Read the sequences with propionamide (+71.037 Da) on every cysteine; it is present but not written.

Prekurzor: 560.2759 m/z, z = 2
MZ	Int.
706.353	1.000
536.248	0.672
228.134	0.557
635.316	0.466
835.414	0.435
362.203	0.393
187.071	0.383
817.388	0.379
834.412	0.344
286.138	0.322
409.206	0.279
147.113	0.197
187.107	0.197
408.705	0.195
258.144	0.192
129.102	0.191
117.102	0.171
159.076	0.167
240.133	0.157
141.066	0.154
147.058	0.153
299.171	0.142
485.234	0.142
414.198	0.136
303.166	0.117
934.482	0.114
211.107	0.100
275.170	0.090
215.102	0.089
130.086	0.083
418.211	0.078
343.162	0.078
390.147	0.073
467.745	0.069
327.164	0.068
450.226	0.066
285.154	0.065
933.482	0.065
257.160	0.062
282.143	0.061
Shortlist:
- EVGGALM[Oxidation]SPSR - low
- GEISESLEQK - very low
More than one peptide fits the precursor and some of the fragments.
Peak assignments (best match): {"b2-18": 211.107, "a3": 258.144, "int VGGA": 285.154, "b3": 286.138, "int GGAL": 299.171, "b4": 343.162, "y8-18^2+": 408.705, "b5": 414.198, "y6": 706.353, "y8-17": 817.388, "y8": 834.412}

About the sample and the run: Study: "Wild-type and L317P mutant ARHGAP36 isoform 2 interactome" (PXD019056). Sampled organism(s): Mus musculus. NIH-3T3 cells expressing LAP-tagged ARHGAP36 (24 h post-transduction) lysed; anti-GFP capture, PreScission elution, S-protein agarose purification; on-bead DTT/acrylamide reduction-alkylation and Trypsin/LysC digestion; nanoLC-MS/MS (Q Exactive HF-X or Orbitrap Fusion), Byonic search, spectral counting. The protease used was trypsin.